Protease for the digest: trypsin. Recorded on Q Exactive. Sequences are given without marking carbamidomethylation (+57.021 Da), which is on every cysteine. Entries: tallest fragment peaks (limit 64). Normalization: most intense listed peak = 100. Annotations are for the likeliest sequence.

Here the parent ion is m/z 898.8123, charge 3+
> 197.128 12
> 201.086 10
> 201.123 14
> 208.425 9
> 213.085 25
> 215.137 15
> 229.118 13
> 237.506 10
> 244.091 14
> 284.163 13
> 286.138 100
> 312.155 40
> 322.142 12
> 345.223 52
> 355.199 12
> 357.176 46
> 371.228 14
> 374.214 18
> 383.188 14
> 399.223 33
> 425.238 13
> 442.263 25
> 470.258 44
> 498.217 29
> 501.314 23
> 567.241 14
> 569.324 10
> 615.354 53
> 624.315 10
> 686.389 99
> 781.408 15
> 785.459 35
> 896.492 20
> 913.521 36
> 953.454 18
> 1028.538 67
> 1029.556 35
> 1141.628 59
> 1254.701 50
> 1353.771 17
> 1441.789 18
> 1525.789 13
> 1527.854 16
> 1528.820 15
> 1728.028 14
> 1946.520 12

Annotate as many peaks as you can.
m/z 201.12: int SL
m/z 213.09: int PD
m/z 229.12: int VE
m/z 244.09: int DQ
m/z 286.14: b3
m/z 312.16: int PDV
m/z 345.22: y3
m/z 357.18: int LDQ
m/z 371.23: a4
m/z 383.19: int APDV
m/z 399.22: b4
m/z 442.26: a5
m/z 470.26: b5
m/z 498.22: int PDVAD
m/z 501.31: y5
m/z 615.35: y6
m/z 686.39: y7
m/z 781.41: b8
m/z 785.46: y8
m/z 896.49: y9-NH3
m/z 913.52: y9
m/z 1028.54: y10
m/z 1141.63: y11
m/z 1254.70: y12
m/z 1353.77: y13
m/z 1527.85: y15

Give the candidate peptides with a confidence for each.
GVEIAPDVADSLSSVILDQVANGVAVR (confident)

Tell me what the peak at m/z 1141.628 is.
The peak at m/z 1141.628 comes from y11, that is, the last 11 residues (LDQVANGVAVR), charge 1+.